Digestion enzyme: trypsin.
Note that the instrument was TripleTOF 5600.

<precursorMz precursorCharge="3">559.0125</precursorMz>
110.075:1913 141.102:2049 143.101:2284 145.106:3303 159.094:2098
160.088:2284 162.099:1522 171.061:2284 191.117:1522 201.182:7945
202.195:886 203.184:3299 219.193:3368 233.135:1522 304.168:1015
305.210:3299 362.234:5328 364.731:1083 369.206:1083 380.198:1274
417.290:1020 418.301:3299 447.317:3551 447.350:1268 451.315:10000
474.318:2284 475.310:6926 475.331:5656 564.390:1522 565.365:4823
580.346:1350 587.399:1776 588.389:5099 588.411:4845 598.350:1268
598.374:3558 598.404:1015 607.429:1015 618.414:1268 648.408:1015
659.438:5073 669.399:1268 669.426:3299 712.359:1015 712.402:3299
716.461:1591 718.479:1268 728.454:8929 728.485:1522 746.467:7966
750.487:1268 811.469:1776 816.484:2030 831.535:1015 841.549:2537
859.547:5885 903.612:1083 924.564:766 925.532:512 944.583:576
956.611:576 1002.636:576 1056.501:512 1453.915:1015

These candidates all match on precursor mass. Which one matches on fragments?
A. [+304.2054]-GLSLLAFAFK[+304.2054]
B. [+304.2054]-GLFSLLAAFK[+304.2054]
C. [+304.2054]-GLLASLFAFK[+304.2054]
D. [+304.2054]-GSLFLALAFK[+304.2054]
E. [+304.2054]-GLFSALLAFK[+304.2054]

C

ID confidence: 99%
Fragment assignments: 451.32 -> y1+; 598.37 -> y2+; 669.43 -> y3+; 816.48 -> y4+; 362.23 -> b1+; 475.31 -> b2+; 588.41 -> b3+; 659.44 -> b4+; 746.47 -> b5+; 859.55 -> b6+; 648.41 -> y9-H2O++; 728.45 -> b5-H2O+; 841.55 -> b6-H2O+; 447.32 -> a2+; 305.21 -> whole tag